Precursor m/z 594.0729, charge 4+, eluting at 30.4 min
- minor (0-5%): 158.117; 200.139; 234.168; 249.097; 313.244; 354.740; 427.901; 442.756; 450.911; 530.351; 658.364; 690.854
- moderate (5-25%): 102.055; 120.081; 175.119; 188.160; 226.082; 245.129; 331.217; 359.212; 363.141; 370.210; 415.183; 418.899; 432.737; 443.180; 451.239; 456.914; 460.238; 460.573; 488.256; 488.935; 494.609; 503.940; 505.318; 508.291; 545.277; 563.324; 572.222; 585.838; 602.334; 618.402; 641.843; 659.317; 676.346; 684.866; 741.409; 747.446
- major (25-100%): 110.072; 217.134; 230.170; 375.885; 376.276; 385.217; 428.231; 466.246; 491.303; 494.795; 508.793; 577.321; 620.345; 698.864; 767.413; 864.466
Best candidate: (tmt)-EEGNK(tmt)HENIPFEDK(tmt) [99%]
Modifications: a TMT 6/10/11-plex tag on the N-terminus, a TMT 6/10/11-plex tag on K5 and a TMT 6/10/11-plex tag on K14; Elemental formula: C96[13C]12H168N23[15N]3O33; Monoisotopic mass: 2372.2581 Da; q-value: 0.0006; Protein: N-acetylneuraminate (7)9-O-acetyltransferase (Casd1, Q7TN73); Protein's organism: Mus musculus; Residues whose order the peaks leave open: none
Labelled peaks: {"imm(E)": 102.06, "imm(H)": 110.07, "imm(F)": 120.08, "int. PF-CO": 217.13, "tag ion": 230.17, "int. PF": 245.13, "a1": 331.22, "b1": 359.21, "y1": 376.28, "b6 3+": 385.22, "b7 3+": 428.23, "y5 2+": 432.74, "b8 3+": 466.25, "b2": 488.26, "y2": 491.30, "b9 3+": 503.94, "b5 2+": 508.79, "b3": 545.28, "b6 2+": 577.32, "y3-H2O": 602.33, "y3": 620.35, "b7 2+": 641.84, "b4": 659.32, "b8 2+": 698.86, "y4": 767.41, "y5": 864.47}

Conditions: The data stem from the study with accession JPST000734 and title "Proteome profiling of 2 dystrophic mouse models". Species sampled: Mus musculus. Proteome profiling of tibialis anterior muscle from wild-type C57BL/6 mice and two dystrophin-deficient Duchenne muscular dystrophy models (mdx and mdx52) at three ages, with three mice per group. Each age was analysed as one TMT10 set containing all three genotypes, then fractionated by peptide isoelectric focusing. The sample: strain: C57BL/6 background; material: tibialis anterior muscle; health: mixed: healthy and Duchenne muscular dystrophy models; multiplexed genotypes: wild type, mdx, mdx52 (3 mice each); fraction: IEF fraction 53. Peptides were generated by digestion with trypsin. Precursors were fragmented using HCD; instrument: Q Exactive.